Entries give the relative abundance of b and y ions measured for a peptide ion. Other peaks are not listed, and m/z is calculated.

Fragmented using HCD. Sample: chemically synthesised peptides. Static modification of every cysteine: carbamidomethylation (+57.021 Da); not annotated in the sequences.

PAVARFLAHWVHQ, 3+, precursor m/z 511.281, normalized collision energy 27
147.076 59 y1
169.097 36 b2
248.156 2 b5++
268.166 6 b3
284.135 57 y2
285.145 5 y4++
321.690 3 b6++
339.203 2 b4
353.675 22 y5++
378.232 9 b7++
383.204 13 y3
389.193 5 y6++
413.750 11 b8++
445.735 1 y7++
482.280 50 b9++
495.304 1 b5
519.269 1 y8++
569.283 27 y4
575.319 47 b10++
597.320 3 y9++
624.854 50 b11++
632.839 22 y10++
642.372 3 b6
682.373 93 y11++
693.383 54 b12++
706.342 12 y5
717.891 100 y12++
755.456 5 b7
777.379 7 y6
826.493 27 b8
890.463 1 y7
963.552 8 b9
1037.532 1 y8
1149.632 2 b10
1248.700 10 b11

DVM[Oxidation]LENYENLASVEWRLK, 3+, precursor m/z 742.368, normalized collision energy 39
147.113 19 y1
215.103 57 b2
260.197 12 y2
362.138 72 b3
416.298 11 y3
475.222 7 b4
551.324 4 y9++
602.377 72 y4
608.346 5 y10++
731.420 49 y5
754.399 6 y12++
830.488 21 y6
917.520 97 y7
988.557 100 y8
1101.641 26 y9
1215.684 34 y10
1344.727 21 y11
1507.790 5 y12
1621.833 5 y13

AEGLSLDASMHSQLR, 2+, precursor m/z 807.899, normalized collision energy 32
175.119 20 y1
201.087 31 b2
258.108 91 b3
288.203 7 y2
371.193 11 b4
416.262 9 y3
429.716 4 y7++
458.225 14 b5
465.235 7 y8++
503.294 33 y4
522.748 10 y9++
571.309 3 b6
579.290 14 y10++
622.806 39 y11++
640.353 41 y5
679.348 10 y12++
686.336 4 b7
707.859 31 y13++
771.393 26 y6
772.380 12 y14++
844.405 2 b9
858.425 51 y7
929.462 69 y8
1044.489 100 y9
1112.504 6 b11
1157.573 48 y10
1244.605 86 y11
1327.595 1 b13
1357.689 3 y12
1414.711 12 y13

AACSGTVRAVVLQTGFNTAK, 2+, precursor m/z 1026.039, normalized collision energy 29
147.113 44 y1
218.150 42 y2
319.198 60 y3
433.241 41 y4
637.330 40 y6
738.378 49 y7
866.437 31 y8
917.467 29 b18++
955.002 31 y18++
973.488 44 b10
979.521 85 y9
1072.557 100 b11
1185.641 84 b12
1313.699 72 b13
1414.747 36 b14
1618.837 63 b16

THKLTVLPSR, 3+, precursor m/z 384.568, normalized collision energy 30
175.119 31 y1
180.106 13 y3++
236.648 1 y4++
239.114 16 b2
262.151 8 y2
359.204 100 y3
367.209 3 b3
472.288 22 y4
480.293 7 b4
571.356 6 y5
581.341 5 b5
672.404 2 y6
680.409 8 b6
785.488 1 y7

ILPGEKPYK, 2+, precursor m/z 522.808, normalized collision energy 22
147.113 1 y1
227.175 16 b2
310.176 1 y2
324.228 1 b3
361.198 1 y6++
381.250 1 b4
407.229 1 y3
409.724 100 y7++
466.266 4 y8++
510.292 1 b5
535.324 1 y4
638.387 1 b6
664.366 1 y5
721.388 1 y6
818.441 20 y7
898.503 1 b8
931.525 1 y8

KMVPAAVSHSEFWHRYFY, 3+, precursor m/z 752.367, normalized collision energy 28
182.081 24 y1
260.143 4 b2
359.211 22 b3
648.314 7 y4
785.373 15 y5
864.900 8 y13++
900.418 10 y14++
948.944 100 y15++
971.452 7 y6
998.479 30 y16++
1063.999 13 y17++
1118.521 5 y7
1247.563 6 y8

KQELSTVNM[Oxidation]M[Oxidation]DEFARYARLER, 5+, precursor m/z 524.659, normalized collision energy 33
175.119 100 y1
257.161 15 b2
293.663 1 b5++
304.162 2 y2
322.696 5 y5++
386.203 13 b3
394.556 6 y9+++
417.246 3 y3
437.570 26 y10+++
475.913 18 y11+++
499.287 13 b4
573.936 11 y13+++
611.951 31 y14+++
644.384 28 y5
644.973 5 y15+++
655.852 7 y10++
687.367 23 b6
713.365 15 y11++
786.436 3 b7

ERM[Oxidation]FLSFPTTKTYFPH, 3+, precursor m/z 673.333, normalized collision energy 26
156.077 51 y1
253.130 84 y2
286.151 3 b2
290.631 1 b4++
347.173 3 b5++
390.689 8 b6++
396.706 7 y6++
400.198 12 y3
433.186 2 b3
447.229 10 y7++
464.223 5 b7++
497.753 2 y8++
512.750 3 b8++
546.280 100 y9++
563.261 12 y4
563.273 12 b9++
580.255 7 b4
619.814 13 y10++
663.330 4 y11++
664.309 33 y5
677.845 2 b11++
693.339 15 b5
719.872 5 y12++
728.369 9 b12++
780.371 32 b6
792.404 14 y6
793.406 5 y13++
809.900 10 b13++
866.924 1 y14++
883.435 19 b14++
893.452 13 y7
927.439 67 b7
931.961 6 b15++
994.499 13 y8
1091.552 25 y9
1125.540 7 b9
1226.587 7 b10
1238.620 1 y10
1325.652 2 y11

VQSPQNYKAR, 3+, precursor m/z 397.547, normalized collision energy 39
175.119 80 y1
228.134 18 b2
246.156 26 y2
374.251 26 y3
438.738 41 y7++
537.314 39 y4
651.357 100 y5
779.416 63 y6
876.469 45 y7

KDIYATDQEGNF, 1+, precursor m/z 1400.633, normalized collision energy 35
244.129 91 b2
280.129 7 y2
337.151 7 y3
357.213 72 b3
466.193 9 y4
520.277 63 b4
591.314 90 b5
594.252 9 y5
692.361 51 b6
709.279 15 y6
807.388 100 b7
810.326 7 y7
881.364 7 y8
935.447 25 b8
1064.490 18 b9

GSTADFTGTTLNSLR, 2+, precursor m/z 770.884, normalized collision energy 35
145.061 3 b2
175.119 21 y1
246.108 6 b3
288.203 5 y2
317.146 4 b4
375.235 11 y3
432.173 6 b5
489.278 15 y4
579.241 3 b6
602.362 13 y5
680.289 1 b7
703.410 25 y6
804.457 22 y7
861.479 100 y8
962.527 98 y9
1109.595 56 y10
1224.622 50 y11
1295.659 13 y12
1396.707 1 y13